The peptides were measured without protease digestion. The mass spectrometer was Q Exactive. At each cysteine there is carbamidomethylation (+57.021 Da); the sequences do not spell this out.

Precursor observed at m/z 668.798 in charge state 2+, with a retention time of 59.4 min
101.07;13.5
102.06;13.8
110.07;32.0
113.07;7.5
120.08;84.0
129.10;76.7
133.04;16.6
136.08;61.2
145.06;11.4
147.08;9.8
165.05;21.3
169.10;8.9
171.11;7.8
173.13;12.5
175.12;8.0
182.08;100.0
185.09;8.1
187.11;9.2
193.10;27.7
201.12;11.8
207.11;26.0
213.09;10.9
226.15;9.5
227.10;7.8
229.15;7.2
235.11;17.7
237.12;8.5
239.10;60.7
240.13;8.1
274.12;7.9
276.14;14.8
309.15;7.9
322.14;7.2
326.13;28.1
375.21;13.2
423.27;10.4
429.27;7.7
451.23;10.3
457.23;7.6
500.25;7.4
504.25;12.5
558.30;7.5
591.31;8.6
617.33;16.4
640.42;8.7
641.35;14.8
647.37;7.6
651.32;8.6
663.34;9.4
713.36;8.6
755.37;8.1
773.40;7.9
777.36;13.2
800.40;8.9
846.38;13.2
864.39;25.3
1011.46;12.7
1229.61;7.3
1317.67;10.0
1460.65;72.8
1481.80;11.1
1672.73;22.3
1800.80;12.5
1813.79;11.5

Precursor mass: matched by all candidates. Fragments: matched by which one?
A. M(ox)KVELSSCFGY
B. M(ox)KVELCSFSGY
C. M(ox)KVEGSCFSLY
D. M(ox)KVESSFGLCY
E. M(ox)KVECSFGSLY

B, sequence M(ox)KVELCSFSGY. The matched b and y ions number 6 for A, 10 for B, 4 for C, 4 for D and 4 for E.

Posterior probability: 0.99
Assignments: 182.08 -> y1, 120.08 -> imm. F, 136.08 -> imm. Y, 239.10 -> y2, 326.13 -> y3, 864.39 -> b7, 133.04 -> imm. C(cam), 617.33 -> b5, 276.14 -> b2, 102.06 -> imm. E, 846.38 -> b7-H2O, 375.21 -> b3, 777.36 -> b6, 1011.46 -> b8, 504.25 -> b4, 800.40 -> b7-CH4SO, 713.36 -> b6-CH4SO, 322.14 -> SFS internal